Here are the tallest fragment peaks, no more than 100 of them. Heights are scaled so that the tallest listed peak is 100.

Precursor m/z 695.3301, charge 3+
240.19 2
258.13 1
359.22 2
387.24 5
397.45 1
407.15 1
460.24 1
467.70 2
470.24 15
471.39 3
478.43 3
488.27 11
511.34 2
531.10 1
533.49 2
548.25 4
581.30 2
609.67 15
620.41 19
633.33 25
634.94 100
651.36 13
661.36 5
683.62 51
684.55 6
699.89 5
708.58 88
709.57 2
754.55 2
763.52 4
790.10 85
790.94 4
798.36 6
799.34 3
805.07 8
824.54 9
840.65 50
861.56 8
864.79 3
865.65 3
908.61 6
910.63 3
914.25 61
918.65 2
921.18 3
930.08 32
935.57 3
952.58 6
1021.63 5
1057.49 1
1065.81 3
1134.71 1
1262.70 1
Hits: {"EQFTYFPNFFHQTGQGK[Label:13C(6)15N(2)]": "99%"}
Modified residues: a heavy SILAC label on K17
Error: +0.3 ppm
Protein's organism: Staphylococcus aureus
Neutral mass: 2082.968 Da
Assignments: 240.19 = b2-H2O; 258.13 = b2; 387.24 = b3-H2O; 488.27 = b4-H2O; 609.67 = y15+++; 634.94 = y11++; 651.36 = b5-H2O; 661.36 = b10++; 708.58 = y12++; 763.52 = y7; 790.10 = y13++; 798.36 = b6-H2O; 840.65 = y14++; 910.63 = y8; 914.25 = y15++; 1057.49 = y9

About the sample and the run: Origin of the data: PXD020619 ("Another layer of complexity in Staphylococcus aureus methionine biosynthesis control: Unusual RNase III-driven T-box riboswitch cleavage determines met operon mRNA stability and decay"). Sample: Staphylococcus aureus subsp. aureus str. Newman. Conditions of this sample: strain: Newman; material: cells; medium: chemically defined medium without methionine; treatment: methionine addition after methionine deprivation; dose: 10 mM methionine. The digestion used trypsin. Fragments were measured at unit resolution, so match them within 0.5 m/z.